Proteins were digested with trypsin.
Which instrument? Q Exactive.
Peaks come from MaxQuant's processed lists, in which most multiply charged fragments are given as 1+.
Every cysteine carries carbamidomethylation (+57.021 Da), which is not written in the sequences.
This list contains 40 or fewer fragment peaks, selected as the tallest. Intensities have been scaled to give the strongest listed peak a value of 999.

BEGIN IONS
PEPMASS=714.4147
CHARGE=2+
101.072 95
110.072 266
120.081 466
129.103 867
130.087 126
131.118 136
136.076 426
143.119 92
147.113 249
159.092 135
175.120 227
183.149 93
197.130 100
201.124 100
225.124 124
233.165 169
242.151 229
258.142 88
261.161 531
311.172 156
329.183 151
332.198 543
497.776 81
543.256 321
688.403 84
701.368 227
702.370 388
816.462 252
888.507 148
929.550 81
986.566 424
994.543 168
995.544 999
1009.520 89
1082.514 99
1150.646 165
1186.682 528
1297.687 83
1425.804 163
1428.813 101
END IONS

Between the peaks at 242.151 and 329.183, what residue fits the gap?
The gap is 87.032, which matches serine (S), residue mass 87.032.

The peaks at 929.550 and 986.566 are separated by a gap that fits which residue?
The distance between the peaks is 57.016, which fits the residue mass of glycine (G), 57.021.

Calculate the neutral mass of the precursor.
Neutral mass: 1426.815 Da; formula: (m/z − 1.00728) × 2.

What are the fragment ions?
101.072 → Imm-Q
175.120 → y1
225.124 → b2-NH3
242.151 → b2
311.172 → b3-H2O
329.183 → b3
816.462 → y7
929.550 → y8
986.566 → y9
995.544 → b10-NH3
1186.682 → y11

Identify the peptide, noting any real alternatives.
LQSIGLTAEVLQR, secure

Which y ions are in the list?
y1, y7, y8, y9 and y11.

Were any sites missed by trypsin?
No missed cleavages.

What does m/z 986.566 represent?
The peak at m/z 986.566 is the ion y9, which here means the last 9 residues (GLTAEVLQR), charge 1+.

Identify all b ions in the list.
b2 and b3.